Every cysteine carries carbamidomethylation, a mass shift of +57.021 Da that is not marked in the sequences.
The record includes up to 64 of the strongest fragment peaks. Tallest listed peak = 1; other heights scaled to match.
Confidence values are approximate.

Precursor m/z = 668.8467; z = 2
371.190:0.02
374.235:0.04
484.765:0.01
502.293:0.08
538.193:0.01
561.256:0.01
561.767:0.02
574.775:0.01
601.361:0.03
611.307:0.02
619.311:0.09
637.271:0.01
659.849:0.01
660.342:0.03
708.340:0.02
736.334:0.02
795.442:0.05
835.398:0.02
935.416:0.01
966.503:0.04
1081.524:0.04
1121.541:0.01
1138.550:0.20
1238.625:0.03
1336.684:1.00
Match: VVGDGNGHVGAGLGK (very strong)
Modified residues: none
Elemental formula: C56H93N19O19
Monoisotopic mass: 1335.6895 Da
Intensity explained: 90%
Cleavage: one end was not made by the enzyme
Order not shown by the fragments: G5-N6, G7-H8, G10-A11, G12-K15
Peak identities: 371.19 is b_4; 374.24 is y_4; 502.29 is y_6; 601.36 is y_7; 619.31 is y_14++; 708.34 is a_8; 736.33 is b_8; 795.44 is y_9; 835.40 is b_9; 966.50 is y_11; 1081.52 is y_12; 1138.55 is y_13; 1336.68 is p

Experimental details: The protease here was trypsin.